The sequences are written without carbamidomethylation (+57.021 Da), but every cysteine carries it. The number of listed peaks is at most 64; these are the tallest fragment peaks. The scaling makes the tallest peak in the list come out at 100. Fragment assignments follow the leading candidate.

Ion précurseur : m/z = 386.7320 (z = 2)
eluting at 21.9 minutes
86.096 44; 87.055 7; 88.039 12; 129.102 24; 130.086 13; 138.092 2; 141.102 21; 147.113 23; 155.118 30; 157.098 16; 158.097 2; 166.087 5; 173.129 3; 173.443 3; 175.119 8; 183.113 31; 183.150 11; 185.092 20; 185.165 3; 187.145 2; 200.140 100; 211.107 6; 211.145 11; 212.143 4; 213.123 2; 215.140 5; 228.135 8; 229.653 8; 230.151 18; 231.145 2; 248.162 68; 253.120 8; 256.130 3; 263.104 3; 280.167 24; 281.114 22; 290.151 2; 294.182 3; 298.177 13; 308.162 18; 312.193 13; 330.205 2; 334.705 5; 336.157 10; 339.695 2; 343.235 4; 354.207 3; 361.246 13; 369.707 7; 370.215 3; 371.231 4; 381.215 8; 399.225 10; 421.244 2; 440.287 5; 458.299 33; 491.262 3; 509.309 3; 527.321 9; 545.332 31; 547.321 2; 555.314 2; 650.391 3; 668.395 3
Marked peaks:
  147.113 y1
  248.162 y2
  361.246 y3
  458.299 y4
  229.653 y4²⁺
  545.332 y5
  228.135 b2
  129.102 y1-H2O
  130.086 y1-NH3
  230.151 y2-H2O
  343.235 y3-H2O
  440.287 y4-H2O
  527.321 y5-H2O
  211.107 b2-NH3
  87.055 a1
  200.140 a2
  157.098 int. SP-CO
  183.150 int. PL-CO
  185.092 int. SP
  187.145 int. LT-CO
  211.145 int. PL
  215.140 int. LT
  280.167 int. ISP-H2O
  294.182 int. PLT-H2O
  298.177 int. ISP
  312.193 int. PLT
  399.225 int. SPLT
  86.096 immonium L/I
Suggested sequence: NISPLTK [high]
Modifications: none | Chemical formula: C34H61N9O11 | Calculated mass: 771.4491 Da | Matched intensity: 69% | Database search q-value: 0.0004 | Source protein: Glucose-1-phosphate adenylyltransferase, GlgD subunit (glgD, D5RDM0) | Location: 17-23 | Organism: Fusobacterium nucleatum

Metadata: Taxonomy: Fusobacterium nucleatum subsp. nucleatum ATCC 23726. The sample: strain: ATCC 23726. The proteins underwent trypsin digestion. MS instrument: Orbitrap Fusion | fragmentation: HCD.